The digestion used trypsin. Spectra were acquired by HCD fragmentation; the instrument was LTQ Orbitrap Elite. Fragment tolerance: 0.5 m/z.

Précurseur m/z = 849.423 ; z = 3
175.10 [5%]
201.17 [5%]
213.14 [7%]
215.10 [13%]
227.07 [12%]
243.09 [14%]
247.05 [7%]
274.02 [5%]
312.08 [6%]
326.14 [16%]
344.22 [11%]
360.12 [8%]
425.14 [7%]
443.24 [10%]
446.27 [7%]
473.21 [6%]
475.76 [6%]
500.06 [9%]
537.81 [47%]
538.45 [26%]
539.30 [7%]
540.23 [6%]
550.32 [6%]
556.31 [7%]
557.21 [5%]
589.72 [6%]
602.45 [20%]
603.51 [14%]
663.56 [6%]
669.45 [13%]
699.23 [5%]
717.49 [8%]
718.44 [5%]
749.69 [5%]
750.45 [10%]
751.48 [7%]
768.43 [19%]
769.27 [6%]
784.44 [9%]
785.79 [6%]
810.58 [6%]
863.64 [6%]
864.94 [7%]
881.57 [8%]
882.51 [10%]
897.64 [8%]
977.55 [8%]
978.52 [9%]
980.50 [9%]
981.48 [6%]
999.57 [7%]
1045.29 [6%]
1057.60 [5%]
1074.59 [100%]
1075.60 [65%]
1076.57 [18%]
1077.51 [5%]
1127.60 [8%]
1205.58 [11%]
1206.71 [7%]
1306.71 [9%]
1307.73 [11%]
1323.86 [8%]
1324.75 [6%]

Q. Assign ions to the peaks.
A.
y1	175.10
a2	215.10
b2	243.09
b3-H2O	326.14
b3	344.22
y4	446.27
y10(2+)	537.81
b5	556.31
y6	602.45
b6	669.45
y7	717.49
b7-H2O	750.45
b7	768.43
b7+i	769.27
b8-H2O	863.64
b8	881.57
y9	977.55
y10-NH3	1057.60
y10	1074.59
y10+i	1075.60
b10	1127.60
y11	1205.58
y11+i	1206.71
y12	1306.71

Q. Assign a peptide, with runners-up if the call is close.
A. ELTPDLVIMDITMPEMDGVTAVR
Estimated confidence: 0.99

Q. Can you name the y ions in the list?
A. y1, y4, y6, y7, y9, y10, y11 and y12.

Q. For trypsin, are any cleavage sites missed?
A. None present.

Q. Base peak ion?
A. At m/z 1074.59: y10, corresponding to the last 10 residues (PEMDGVTAVR), charge 1+.